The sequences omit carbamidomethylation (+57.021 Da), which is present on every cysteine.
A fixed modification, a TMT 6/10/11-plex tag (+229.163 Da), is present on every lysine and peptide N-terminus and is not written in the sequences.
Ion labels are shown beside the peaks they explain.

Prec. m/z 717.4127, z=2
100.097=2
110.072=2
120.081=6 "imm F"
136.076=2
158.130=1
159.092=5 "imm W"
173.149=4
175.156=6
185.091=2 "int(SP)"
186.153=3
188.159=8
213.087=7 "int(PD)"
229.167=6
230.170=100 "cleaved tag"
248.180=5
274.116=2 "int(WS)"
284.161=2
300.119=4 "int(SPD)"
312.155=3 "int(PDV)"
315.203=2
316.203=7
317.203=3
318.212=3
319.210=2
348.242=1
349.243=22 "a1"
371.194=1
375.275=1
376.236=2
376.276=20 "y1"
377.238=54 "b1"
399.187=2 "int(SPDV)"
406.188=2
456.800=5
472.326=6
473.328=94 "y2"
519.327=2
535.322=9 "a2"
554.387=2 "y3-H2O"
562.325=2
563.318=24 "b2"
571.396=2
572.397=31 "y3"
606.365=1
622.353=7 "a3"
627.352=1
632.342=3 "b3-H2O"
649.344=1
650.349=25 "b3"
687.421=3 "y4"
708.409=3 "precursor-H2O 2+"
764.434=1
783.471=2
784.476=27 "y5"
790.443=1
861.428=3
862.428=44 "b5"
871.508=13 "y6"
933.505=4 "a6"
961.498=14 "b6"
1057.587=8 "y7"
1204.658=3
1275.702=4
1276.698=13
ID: FWSPDVPK
Conf.: 0.99
PTMs: only the fixed ones
Error: -0.8 ppm
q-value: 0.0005
Taxon: Bos taurus
Measured neutral mass: 1432.811 Da
Order not shown by the fragments: none

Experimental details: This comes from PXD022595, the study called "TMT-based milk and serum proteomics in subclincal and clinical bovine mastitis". The sample was sourced from Bos taurus. Conditions of this sample: material: serum. Proteins were proteolysed with trypsin. Acquisition was done on Q Exactive.